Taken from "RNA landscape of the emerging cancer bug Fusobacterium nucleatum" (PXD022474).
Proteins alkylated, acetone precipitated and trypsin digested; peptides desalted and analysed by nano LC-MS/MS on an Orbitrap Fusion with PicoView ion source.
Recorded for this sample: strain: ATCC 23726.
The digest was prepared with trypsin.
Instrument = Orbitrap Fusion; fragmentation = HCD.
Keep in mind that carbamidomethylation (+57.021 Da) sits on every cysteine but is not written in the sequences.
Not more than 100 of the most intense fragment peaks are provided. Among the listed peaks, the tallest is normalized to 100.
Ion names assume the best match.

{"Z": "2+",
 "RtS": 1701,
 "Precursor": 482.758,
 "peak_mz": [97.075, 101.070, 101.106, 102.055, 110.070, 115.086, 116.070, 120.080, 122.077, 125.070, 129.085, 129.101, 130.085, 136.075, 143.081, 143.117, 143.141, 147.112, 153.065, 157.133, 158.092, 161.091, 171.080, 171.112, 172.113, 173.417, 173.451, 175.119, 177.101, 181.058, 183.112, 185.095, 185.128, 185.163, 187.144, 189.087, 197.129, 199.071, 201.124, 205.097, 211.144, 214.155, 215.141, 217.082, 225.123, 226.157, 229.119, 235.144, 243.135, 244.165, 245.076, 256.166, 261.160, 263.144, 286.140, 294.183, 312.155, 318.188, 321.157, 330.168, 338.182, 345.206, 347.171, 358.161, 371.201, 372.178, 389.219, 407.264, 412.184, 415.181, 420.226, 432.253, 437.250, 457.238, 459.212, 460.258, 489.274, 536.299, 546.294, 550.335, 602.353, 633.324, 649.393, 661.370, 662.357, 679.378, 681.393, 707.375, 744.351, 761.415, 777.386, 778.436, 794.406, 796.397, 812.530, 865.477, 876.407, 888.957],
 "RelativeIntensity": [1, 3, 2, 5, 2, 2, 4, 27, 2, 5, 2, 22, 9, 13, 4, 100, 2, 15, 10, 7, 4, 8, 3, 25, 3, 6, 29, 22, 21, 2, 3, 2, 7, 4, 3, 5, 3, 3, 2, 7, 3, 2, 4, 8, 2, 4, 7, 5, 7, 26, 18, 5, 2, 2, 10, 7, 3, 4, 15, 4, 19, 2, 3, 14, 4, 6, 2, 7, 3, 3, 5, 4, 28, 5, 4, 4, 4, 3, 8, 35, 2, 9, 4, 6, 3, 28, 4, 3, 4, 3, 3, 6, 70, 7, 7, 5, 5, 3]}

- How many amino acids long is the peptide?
  Peptide length = 8 residues.

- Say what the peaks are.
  {"175.119": "y_1", "338.182": "y_2", "437.250": "y_3", "550.335": "y_4", "679.378": "y_5", "794.406": "y_6", "171.112": "b_2", "286.140": "b_3", "415.181": "b_4", "158.092": "y_1-NH3", "321.157": "y_2-NH3", "420.226": "y_3-NH3", "661.370": "y_5-H2O", "662.357": "y_5-NH3", "777.386": "y_6-NH3", "143.117": "a_2", "201.124": "internal LD-CO", "215.141": "internal EL-CO", "217.082": "internal DE-CO", "225.123": "internal EL-H2O", "229.119": "internal LD", "243.135": "internal EL", "245.076": "internal DE", "358.161": "internal LDE", "102.055": "imm E", "136.075": "imm Y", "172.113": "b_2 M+1"}

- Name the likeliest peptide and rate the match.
  GLDELVYR
Confidence: secure
Could also be: n/a

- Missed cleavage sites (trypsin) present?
  None.

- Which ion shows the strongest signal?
  m/z 143.117 is identified as a_2, representing the first 2 residues (GL), charge 1+, minus CO.